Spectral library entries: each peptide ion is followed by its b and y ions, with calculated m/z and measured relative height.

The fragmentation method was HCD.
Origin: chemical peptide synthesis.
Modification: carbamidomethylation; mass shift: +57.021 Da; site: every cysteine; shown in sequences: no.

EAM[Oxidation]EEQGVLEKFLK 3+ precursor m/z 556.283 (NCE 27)
660.364=100 <y11^2>
595.843=45 <y10^2>
733.882=35 <y12^2>
531.321=32 <y9^2>
777.487=31 <y6>
467.292=28 <y8^2>
389.247=24 <y6^2>
664.403=15 <y5>
147.113=12 <y1>
933.577=9 <y8>
535.360=8 <y4>
201.087=6 <b2>
407.265=6 <y3>
769.400=5 <y13^2>
260.197=4 <y2>
348.122=4 <b3>
438.781=4 <y7^2>
268.184=3 <y4^2>
332.705=3 <y5^2>
791.288=3 <b7>
876.555=3 <y7>
1061.635=1 <y9>

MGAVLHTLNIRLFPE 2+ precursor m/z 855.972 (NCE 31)
245.113=100 <y2>
1102.625=82 <y9>
1239.684=82 <y10>
260.106=77 <b3>
359.175=43 <b4>
733.919=41 <b13^2>
1001.578=35 <y8>
609.318=32 <b6>
620.346=32 <y10^2>
1352.769=30 <y11>
888.494=28 <y7>
660.384=21 <b12^2>
661.367=21 <y5>
472.259=15 <b5>
710.365=15 <b7>
676.888=14 <y11^2>
603.842=13 <b11^2>
774.451=11 <y6>
1466.830=11 <b13>
189.069=10 <b2>
392.182=10 <y3>
726.422=7 <y12^2>
1050.576=7 <b10>
782.445=6 <b14^2>
790.451=5 <y14^2>
823.449=4 <b8>
1206.678=4 <b11>
148.060=3 <y1>
761.941=3 <y13^2>

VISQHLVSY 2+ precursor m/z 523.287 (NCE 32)
182.081=100 <y1>
565.309=88 <b5>
269.113=64 <y2>
678.393=47 <b6>
833.415=32 <y7>
213.160=27 <b2>
777.462=18 <b7>
618.325=14 <y5>
946.499=6 <y8>
283.158=2 <b5^2>
300.192=2 <b3>
339.700=2 <b6^2>
428.250=2 <b4>

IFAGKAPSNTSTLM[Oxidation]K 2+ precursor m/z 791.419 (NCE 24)
994.487=100 <y9>
588.350=73 <b6>
661.343=55 <y13^2>
1065.525=55 <y10>
517.313=30 <b5>
625.824=25 <y12^2>
261.160=23 <b2>
734.877=22 <y14^2>
294.148=16 <y2>
332.197=14 <b3>
1250.641=10 <y12>
1321.678=10 <y13>
389.218=9 <b4>
1288.690=7 <b13>
597.313=6 <y11^2>
147.113=5 <y1>
696.360=5 <y6>
407.232=4 <y3>
508.280=4 <y4>
595.312=4 <y5>
718.366=4 <b14^2>
1175.605=4 <b12>
1193.620=4 <y11>
1435.725=4 <b14>
810.403=3 <y7>
897.435=3 <y8>
772.435=2 <b8>
886.478=2 <b9>
987.526=2 <b10>
1074.558=2 <b11>
497.747=1 <y9^2>
533.266=1 <y10^2>

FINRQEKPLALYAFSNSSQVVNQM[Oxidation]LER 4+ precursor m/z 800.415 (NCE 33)
905.451=100 <y7>
806.383=90 <y6>
175.119=65 <y1>
788.405=62 <b6>
772.933=60 <b13^2>
916.500=60 <b7>
417.246=44 <y3>
737.414=44 <b12^2>
1004.519=38 <y8>
846.467=31 <b14^2>
655.883=27 <b11^2>
304.162=25 <y2>
947.005=25 <b16^2>
261.160=23 <b2>
692.340=23 <y5>
990.521=23 <b17^2>
1132.578=19 <y9>
659.362=17 <b5>
564.281=15 <y4>
1034.036=15 <b18^2>
1098.066=15 <b19^2>
599.341=12 <b10^2>
889.983=12 <b15^2>
1126.637=12 <b9>
1197.674=12 <b10>
660.683=10 <b17^3>
531.304=8 <b4>
754.362=8 <y13^2>
502.763=6 <y8^2>
563.822=6 <b9^2>

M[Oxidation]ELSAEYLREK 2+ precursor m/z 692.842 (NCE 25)
995.516=100 <y8>
390.169=72 <b3>
277.085=69 <b2>
1108.600=42 <y9>
908.484=41 <y7>
837.446=34 <y6>
708.404=32 <y5>
554.803=30 <y9^2>
432.257=18 <y3>
477.201=16 <b4>
545.341=14 <y4>
677.281=9 <b6>
147.113=8 <y1>
276.155=8 <y2>
1238.572=8 <b10>
498.261=5 <y8^2>
1237.642=5 <y10>
548.238=4 <b5>
619.790=4 <b10^2>
840.344=4 <b7>
555.268=3 <b9^2>
619.325=3 <y10^2>
454.745=2 <y7^2>
953.428=2 <b8>

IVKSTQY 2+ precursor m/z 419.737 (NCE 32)
626.314=100 <y5>
182.081=83 <y1>
725.383=44 <y6>
213.160=26 <b2>
310.140=15 <y2>
411.187=9 <y3>

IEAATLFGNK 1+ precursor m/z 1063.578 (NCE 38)
243.134=100 <b2>
314.171=77 <b3>
465.246=56 <y4>
318.177=44 <y3>
261.156=40 <y2>
147.113=20 <y1>
486.256=15 <b5>
385.208=13 <b4>
578.330=8 <y5>
679.377=4 <y6>
750.414=4 <y7>